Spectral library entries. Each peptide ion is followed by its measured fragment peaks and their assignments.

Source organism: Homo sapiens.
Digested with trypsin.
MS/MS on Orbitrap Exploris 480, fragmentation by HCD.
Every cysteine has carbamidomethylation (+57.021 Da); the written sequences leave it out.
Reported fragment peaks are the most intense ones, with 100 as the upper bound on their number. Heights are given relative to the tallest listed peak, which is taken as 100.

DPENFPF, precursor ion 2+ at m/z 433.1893
<pre>
m/z = 116.071 | rel = 16
m/z = 120.081 | rel = 100 | annotation = F immonium
m/z = 166.086 | rel = 23 | annotation = y1
m/z = 185.092 | rel = 11 | annotation = a2
m/z = 210.330 | rel = 9
m/z = 227.677 | rel = 22
m/z = 244.092 | rel = 11 | annotation = internal EN
m/z = 263.138 | rel = 68 | annotation = y2
m/z = 341.145 | rel = 15 | annotation = internal PEN
m/z = 342.131 | rel = 13 | annotation = b3
m/z = 370.206 | rel = 11
m/z = 379.652 | rel = 14
m/z = 439.147 | rel = 13 | annotation = b4-17
m/z = 456.170 | rel = 69 | annotation = b4
m/z = 488.214 | rel = 22 | annotation = internal PENF
m/z = 558.216 | rel = 11
m/z = 575.244 | rel = 22 | annotation = a5
m/z = 586.211 | rel = 13 | annotation = b5-17
m/z = 603.237 | rel = 86 | annotation = b5
m/z = 718.164 | rel = 9
</pre>
ID confidence: highly likely, 95%